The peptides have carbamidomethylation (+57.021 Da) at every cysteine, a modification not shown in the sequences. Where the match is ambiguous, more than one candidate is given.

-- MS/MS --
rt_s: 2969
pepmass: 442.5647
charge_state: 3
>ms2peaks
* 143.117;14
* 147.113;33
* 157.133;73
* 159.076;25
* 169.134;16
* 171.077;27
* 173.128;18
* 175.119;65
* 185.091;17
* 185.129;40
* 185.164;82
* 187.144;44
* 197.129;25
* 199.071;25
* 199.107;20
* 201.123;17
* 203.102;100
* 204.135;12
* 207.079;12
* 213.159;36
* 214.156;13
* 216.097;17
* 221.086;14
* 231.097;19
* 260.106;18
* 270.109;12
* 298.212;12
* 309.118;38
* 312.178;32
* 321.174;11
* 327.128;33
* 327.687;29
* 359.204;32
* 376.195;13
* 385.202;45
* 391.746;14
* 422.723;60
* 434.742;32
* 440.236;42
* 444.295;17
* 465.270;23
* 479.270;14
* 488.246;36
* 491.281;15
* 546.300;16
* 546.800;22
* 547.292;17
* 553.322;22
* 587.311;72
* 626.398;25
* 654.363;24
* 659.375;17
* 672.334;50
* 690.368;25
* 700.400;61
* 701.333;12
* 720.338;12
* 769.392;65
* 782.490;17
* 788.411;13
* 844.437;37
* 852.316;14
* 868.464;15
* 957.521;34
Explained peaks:
175.119: y1 +R
312.178: y2 +H
440.236: y3 +Q
553.322: y4 +L
654.363: y5 +T
327.687: y5²⁺
769.392: y6 +D
385.202: y6²⁺
868.464: y7 +V
434.742: y7²⁺
491.281: y8²⁺ +L
376.195: y6-H2O²⁺
546.300: y9-H2O²⁺
546.800: y9-NH3²⁺
199.071: b2-H2O
327.128: b3-H2O
Potential peptides:
1. ESQLVDTLQHR, 99%
Modified residues: none
Chemical formula: C55H92N18O20
Precursor error: -0.9 ppm
Cleavages seen: 8 of 10
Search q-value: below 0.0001
Likely co-fragmented peptide: ALIVEPSR/2 at m/z 442.76, with b2 185.129, b3 298.212, y3 359.204, y4 488.246, y5 587.311, y6 700.400

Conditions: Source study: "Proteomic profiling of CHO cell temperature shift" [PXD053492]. Material from Cricetulus griseus was analysed. Sample conditions: strain: CHO-K1 (monoclonal antibody producing); material: cells; medium: SFM-II; treatment: 37 °C (no shift). The enzyme used for digestion was trypsin. Spectra from Orbitrap Eclipse, fragmentation method HCD.